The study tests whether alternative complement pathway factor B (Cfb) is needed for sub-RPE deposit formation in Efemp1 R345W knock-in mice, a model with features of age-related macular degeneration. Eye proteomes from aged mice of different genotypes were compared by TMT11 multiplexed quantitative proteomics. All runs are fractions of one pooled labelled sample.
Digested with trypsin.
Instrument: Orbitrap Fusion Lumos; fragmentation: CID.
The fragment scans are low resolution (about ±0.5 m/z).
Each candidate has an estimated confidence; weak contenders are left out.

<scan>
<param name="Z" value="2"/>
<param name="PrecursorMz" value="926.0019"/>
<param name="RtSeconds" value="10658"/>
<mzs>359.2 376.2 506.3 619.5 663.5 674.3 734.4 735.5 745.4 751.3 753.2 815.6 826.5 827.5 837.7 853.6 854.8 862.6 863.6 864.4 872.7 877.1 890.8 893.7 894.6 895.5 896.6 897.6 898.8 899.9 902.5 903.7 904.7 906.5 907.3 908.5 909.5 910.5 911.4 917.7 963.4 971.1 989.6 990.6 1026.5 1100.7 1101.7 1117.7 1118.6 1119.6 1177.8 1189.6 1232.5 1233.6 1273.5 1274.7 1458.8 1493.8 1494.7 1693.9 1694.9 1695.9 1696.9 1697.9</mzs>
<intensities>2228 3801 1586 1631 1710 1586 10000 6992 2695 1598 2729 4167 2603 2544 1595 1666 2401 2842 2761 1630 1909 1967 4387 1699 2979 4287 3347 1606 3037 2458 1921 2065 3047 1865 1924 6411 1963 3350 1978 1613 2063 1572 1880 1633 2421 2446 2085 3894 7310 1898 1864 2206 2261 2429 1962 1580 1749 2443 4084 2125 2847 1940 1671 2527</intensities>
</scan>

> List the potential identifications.
[TMT6plex]-EFLDQYYSSIK[TMT6plex]
Match probability: 99%
Runners-up: -

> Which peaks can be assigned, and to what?
b1 (359.2), y1 (376.2), b2 (506.3), b3 (619.5), y4 (663.5), b4 (734.4), y5 (826.5), b5 (862.6), y6 (989.6), y7-NH3 (1100.7), y7-NH3 isotope (1101.7), y7 (1117.7), y8 (1232.5)